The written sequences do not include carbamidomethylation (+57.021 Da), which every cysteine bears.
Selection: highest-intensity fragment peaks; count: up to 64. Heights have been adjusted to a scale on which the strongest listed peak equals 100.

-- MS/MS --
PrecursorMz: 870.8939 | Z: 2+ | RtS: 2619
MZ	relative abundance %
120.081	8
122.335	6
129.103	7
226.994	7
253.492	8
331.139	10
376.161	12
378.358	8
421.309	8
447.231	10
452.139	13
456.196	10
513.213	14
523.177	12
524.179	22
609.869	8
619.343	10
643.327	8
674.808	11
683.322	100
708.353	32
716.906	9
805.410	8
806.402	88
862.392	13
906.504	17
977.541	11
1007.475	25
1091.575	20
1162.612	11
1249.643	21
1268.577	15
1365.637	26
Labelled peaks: y4 (447.231), y7 (708.353), y10 (1007.475), y13 (1268.577), y14 (1365.637), y14(2+) (683.322), b4 (376.161), y14-NH3(2+) (674.808), b5-NH3 (456.196), b6-NH3 (513.213), precursor-NH3(2+) (862.392), imm(F) (120.081)
Proposed peptides:
- FGGNPGGFGNQGGFGNSR[+14.0157] [0.35]
- something unlisted [0.65]
Observed mass: 1739.773 Da

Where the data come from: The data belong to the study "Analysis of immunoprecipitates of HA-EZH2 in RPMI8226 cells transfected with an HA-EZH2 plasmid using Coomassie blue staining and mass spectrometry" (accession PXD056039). The sample under study is from Homo sapiens. Conditions of this sample: strain: RPMI8226; material: myeloma cell line immunoprecipitate; genotype: transfected with HA-EZH2 plasmid; treatment: anti-HA immunoprecipitation (bait HA-EZH2); extract: anti-HA immunoprecipitate, SDS-PAGE gel band, trypsin digest. Digest: trypsin. Measured on LTQ Orbitrap (HCD).